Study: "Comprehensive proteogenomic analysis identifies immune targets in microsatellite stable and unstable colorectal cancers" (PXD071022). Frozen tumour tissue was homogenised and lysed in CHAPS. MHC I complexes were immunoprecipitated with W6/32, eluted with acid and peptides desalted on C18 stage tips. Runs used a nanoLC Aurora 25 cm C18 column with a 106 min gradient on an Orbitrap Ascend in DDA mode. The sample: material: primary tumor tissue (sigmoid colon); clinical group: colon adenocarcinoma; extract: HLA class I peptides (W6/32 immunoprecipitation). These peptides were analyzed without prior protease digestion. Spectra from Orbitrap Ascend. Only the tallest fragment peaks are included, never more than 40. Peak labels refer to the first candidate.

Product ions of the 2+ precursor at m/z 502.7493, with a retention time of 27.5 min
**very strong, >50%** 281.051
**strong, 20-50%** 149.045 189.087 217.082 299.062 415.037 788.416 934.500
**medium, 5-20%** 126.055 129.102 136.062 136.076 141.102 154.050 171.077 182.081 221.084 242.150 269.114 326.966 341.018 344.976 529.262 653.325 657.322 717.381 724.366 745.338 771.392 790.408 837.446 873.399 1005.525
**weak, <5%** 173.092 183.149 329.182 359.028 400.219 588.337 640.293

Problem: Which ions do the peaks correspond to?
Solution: a(2) at 189.087, y(7) at 788.416, b(2) at 217.082, y(7)-NH3 at 771.392, b(8) at 873.399, b(7) at 745.338, y(6) at 717.381, y(2)-H2O at 242.150, y(5) at 588.337, internal AEKA at 400.219, internal AEK at 329.182

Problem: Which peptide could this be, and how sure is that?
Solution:
#1 SEAEKAEQI - 99%

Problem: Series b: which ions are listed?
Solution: b2, b7 and b8.